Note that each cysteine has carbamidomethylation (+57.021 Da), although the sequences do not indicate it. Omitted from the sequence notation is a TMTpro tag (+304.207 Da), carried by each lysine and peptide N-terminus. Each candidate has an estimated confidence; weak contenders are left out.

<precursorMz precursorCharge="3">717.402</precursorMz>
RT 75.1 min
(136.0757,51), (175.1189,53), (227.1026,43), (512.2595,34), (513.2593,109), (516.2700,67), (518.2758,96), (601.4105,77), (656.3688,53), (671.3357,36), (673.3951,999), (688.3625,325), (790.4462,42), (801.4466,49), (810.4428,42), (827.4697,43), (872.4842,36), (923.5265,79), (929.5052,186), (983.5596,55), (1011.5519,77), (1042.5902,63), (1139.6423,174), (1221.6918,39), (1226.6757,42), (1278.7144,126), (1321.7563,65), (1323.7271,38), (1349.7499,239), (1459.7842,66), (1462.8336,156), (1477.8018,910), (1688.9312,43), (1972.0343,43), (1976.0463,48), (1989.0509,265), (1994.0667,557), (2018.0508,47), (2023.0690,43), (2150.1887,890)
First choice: RPDPGPSPLGAIPELSSR
Conf.: 99%
PTMs: only the fixed ones | Chemical formula: C88[13C]7H157N25[15N]2O29 | Protein match: IQ motif and Sec7 domain ArfGEF 1 (Iqsec1, A0ABK0M7V6) | Protein positions: 67-84 | Species: Rattus norvegicus | Measured neutral mass: 2149.184 Da | Residues the ladder does not order: R1-D3, P4-G5, P13-E14, L15-S17
Annotated peaks:
| m/z | ion |
|---|---|
| 175.1189 | y1 |
| 227.1026 | PE internal |
| 656.3688 | b3-NH3 |
| 671.3357 | y6-NH3 |
| 673.3951 | b3 |
| 688.3625 | y6 |
| 801.4466 | y7 |
| 810.4428 | b5-NH3 |
| 827.4697 | b5 |
| 872.4842 | y8 |
| 929.5052 | y9 |
| 983.5596 | a7 |
| 1011.5519 | b7 |
| 1042.5902 | y10 |
| 1139.6423 | y11 |
| 1221.6918 | b9 |
| 1226.6757 | y12 |
| 1278.7144 | b10 |
| 1321.7563 | a11 |
| 1323.7271 | y13 |
| 1349.7499 | b11 |
| 1459.7842 | y15-H2O |
| 1462.8336 | b12 |
| 1477.8018 | y15 |
| 1688.9312 | b14 |
| 2150.1887 | parent |

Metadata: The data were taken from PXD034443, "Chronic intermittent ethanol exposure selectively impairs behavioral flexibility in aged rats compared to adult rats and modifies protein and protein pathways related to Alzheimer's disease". Sample organism: Rattus norvegicus. Sample conditions: material: hippocampus; time: young adult (8 weeks old at start); tmt mix: ethanol gavage and water gavage rats; fraction: 1. Proteolysis was carried out with trypsin. Which instrument? Q Exactive HF.